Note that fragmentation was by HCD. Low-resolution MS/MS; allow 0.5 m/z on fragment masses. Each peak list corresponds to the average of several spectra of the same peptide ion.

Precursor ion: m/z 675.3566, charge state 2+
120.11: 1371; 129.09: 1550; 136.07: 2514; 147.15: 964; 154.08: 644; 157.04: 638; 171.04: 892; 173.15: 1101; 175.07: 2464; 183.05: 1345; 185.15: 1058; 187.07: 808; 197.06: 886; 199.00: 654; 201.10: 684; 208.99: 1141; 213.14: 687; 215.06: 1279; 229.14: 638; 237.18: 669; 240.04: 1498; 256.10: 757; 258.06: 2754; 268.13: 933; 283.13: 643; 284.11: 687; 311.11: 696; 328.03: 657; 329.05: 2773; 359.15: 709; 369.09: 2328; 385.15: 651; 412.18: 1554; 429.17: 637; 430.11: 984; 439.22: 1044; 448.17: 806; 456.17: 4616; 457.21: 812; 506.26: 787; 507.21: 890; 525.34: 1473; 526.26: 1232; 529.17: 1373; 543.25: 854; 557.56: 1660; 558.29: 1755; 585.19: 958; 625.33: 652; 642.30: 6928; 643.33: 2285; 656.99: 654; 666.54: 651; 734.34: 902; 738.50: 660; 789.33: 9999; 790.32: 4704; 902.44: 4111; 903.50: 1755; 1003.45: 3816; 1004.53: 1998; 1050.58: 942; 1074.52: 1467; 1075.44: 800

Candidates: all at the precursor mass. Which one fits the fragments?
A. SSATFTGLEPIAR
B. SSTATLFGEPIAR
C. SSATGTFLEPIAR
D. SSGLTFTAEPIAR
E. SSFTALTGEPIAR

SSTATLFGEPIAR, listed as B. Count of matched b and y ions: 6 for A, 10 for B, 5 for C, 5 for D and 6 for E.

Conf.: 0.99
Peaks accounted for:
120.11  imm F
147.15  a_2
175.07  y_1 or b_2
229.14  y_2-NH3
258.06  b_3-H2O
329.05  b_4-H2O
359.15  y_3
430.11  b_5-H2O
439.22  y_4-NH3
448.17  b_5
456.17  y_4
457.21  y_4 M+1
543.25  b_6-H2O
585.19  y_5
625.33  y_6-NH3
642.30  y_6
643.33  y_6 M+1
789.33  y_7
790.32  y_7 M+1
902.44  y_8
903.50  y_8 M+1
1003.45  y_9
1004.53  y_9 M+1
1074.52  y_10
1075.44  y_10 M+1